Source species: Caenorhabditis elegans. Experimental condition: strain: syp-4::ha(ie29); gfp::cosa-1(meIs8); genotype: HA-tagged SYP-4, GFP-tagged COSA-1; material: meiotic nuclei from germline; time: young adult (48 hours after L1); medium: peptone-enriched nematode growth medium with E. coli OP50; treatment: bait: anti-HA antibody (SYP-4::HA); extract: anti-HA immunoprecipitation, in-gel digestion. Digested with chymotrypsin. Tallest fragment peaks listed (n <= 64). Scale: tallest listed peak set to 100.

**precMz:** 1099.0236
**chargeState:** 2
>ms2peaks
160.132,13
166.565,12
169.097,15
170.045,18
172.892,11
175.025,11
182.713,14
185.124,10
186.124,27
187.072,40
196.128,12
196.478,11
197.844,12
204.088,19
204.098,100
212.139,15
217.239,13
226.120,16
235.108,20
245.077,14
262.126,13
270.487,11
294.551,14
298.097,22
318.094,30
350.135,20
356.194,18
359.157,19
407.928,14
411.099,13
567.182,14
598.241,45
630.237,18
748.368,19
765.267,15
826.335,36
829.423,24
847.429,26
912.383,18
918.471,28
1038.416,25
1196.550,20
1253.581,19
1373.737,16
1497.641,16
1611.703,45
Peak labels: 204.098 [y2] | 359.157 [b3] | 748.368 [b7] | 847.429 [b8] | 918.471 [b9] | 1196.550 [b11] | 1497.641 [b14] | 1611.703 [b15] | 187.072 [y2-NH3] | 356.194 [y4-H2O] | 226.120 [b2-H2O] | 829.423 [b8-H2O] | 350.135 [int. AYD]
Peptide matches:
1. DKDGFGKVAYDEDGNVIGIGQ: highly likely
Mods: none
Calculated mass: 2196.0335 Da
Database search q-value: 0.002
Observed mass: 2196.033 Da